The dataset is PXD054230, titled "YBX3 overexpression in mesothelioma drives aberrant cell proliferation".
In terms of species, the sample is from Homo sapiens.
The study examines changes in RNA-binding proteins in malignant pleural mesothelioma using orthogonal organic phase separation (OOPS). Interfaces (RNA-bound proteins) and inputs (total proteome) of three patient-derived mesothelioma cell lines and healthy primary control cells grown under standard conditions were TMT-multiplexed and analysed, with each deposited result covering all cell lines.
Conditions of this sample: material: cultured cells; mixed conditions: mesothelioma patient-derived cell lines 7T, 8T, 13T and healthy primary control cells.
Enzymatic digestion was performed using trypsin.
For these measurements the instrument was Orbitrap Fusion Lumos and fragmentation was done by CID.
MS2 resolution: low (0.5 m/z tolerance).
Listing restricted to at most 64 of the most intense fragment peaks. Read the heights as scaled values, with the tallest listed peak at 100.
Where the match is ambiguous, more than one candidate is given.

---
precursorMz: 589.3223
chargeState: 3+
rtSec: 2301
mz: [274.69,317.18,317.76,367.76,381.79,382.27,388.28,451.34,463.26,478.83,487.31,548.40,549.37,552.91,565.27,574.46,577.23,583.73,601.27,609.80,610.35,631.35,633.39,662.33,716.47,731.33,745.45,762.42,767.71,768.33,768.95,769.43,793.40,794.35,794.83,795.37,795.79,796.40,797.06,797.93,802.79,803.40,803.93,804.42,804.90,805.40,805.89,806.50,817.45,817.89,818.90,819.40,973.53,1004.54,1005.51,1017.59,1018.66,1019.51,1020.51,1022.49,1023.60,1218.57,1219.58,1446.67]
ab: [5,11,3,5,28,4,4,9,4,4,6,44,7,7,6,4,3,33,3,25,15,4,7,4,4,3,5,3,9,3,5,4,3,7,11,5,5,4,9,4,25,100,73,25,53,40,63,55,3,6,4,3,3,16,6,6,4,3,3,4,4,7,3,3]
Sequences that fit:
- [TMTpro]-GRDEPNMNPK[TMTpro] [0.98]
Modifications: a TMTpro tag on the N-terminus and a TMTpro tag on K10; Formula: C62[13C]14H126N18[15N]4O23S; Calculated monoisotopic mass: 1764.9438 Da; Intensity explained: 28%; Bond coverage: 6 of 9; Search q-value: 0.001; Residues whose order the peaks leave open: G1-D3, P5-N6
Matched peaks: y(1) +K[TMTpro] 451.34, y(2) +P 548.40, y(2)^2 274.69, y(3) +N 662.33, y(4) +M 793.40, y(6) +PN 1004.54, b(3) +[TMTpro]-GRD 633.39, b(3)^2 317.18, b(4) +E 762.42, b(4)^2 381.79, b(6) +PN 973.53, b(6)^2 487.31, b(7)^2 +M 552.91, b(8) +N 1218.57, b(8)^2 609.80, b(4)-NH3 745.45, prec-H2O^3 583.73, y(2) 13C 549.37, y(6) 13C 1005.51, b(8) 13C 1219.58